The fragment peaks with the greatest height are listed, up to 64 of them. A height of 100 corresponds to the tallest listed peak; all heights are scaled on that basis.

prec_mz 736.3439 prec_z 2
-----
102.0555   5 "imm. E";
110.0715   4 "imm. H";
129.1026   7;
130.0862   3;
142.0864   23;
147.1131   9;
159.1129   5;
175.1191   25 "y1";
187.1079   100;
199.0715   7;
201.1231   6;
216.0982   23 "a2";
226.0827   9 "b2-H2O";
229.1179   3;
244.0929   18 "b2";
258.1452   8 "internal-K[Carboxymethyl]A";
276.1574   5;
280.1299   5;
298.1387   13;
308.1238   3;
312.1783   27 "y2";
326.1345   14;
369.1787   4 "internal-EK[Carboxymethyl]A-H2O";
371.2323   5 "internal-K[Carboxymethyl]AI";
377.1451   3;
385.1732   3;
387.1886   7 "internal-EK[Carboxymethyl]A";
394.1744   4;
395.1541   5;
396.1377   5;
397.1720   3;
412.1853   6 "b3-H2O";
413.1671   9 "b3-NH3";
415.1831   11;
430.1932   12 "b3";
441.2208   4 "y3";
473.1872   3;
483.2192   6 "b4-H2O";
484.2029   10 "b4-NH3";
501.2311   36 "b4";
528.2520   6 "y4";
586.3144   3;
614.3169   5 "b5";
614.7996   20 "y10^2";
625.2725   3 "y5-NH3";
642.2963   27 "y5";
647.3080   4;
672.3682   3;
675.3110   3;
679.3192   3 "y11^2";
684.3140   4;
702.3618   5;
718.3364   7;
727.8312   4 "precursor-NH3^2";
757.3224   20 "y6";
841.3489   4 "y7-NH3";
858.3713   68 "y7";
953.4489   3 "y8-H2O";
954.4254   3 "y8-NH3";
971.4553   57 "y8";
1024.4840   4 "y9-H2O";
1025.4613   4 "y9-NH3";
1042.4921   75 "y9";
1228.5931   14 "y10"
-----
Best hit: NEK[Carboxymethyl]AITDNSEHR, 0.75
Neutral mass: 1470.673 Da

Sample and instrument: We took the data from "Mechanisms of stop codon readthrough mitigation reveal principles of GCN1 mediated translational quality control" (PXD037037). Organisms in this study: Caenorhabditis elegans and Homo sapiens. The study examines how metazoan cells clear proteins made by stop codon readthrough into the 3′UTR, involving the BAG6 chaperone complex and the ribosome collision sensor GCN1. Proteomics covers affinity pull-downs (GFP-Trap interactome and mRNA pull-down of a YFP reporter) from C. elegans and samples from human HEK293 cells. The protease used was trypsin. How were the spectra acquired? On Q Exactive HF, using HCD.